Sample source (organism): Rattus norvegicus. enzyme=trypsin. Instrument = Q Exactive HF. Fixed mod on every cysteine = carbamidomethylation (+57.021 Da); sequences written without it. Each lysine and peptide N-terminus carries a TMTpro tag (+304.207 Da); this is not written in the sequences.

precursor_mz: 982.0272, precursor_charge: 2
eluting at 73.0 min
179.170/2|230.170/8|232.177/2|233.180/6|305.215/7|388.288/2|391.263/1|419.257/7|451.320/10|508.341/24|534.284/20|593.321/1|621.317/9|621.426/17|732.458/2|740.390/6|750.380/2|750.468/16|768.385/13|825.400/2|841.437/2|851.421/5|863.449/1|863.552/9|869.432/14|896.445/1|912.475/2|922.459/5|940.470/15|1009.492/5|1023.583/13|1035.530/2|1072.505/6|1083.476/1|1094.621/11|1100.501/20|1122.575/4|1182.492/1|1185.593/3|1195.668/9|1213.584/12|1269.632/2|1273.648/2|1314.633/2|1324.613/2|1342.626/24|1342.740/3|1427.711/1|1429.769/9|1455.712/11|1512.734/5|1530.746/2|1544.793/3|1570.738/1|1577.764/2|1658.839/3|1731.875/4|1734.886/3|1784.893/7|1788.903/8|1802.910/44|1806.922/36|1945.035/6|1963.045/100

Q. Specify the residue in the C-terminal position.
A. Lysine, K.

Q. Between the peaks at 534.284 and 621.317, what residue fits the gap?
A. The residue matching the gap of 87.033 is serine (S), residue mass 87.032.

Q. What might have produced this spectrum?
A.
1. NDSFTACIELGK | 99%

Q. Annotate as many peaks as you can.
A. 451.320 = y1, 508.341 = y2, 621.426 = y3, 750.468 = y4, 863.552 = y5, 1023.583 = y6, 1094.621 = y7, 1195.668 = y8, 1342.740 = y9, 1429.769 = y10, 1544.793 = y11, 419.257 = b1, 534.284 = b2, 621.317 = b3, 768.385 = b4, 869.432 = b5, 940.470 = b6, 1100.501 = b7, 1213.584 = b8, 1342.626 = b9, 1455.712 = b10, 1512.734 = b11, 732.458 = y4-H2O, 750.380 = b4-H2O, 851.421 = b5-H2O, 922.459 = b6-H2O, 1083.476 = b7-NH3, 1324.613 = b9-H2O, 391.263 = a1, 593.321 = a3, 740.390 = a4, 841.437 = a5, 912.475 = a6, 1072.505 = a7, 1185.593 = a8, 1314.633 = a9, 1427.711 = a10, 1963.045 = prec, 305.215 = tag ion

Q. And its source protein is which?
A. Spectrin beta chain (Sptbn1, A6JQC5), residues 1964 to 1975 (not unique: other genes encoding it, 1).

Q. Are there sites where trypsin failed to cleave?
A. No.

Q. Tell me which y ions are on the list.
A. y1, y2, y3, y4, y5, y6, y7, y8, y9, y10 and y11.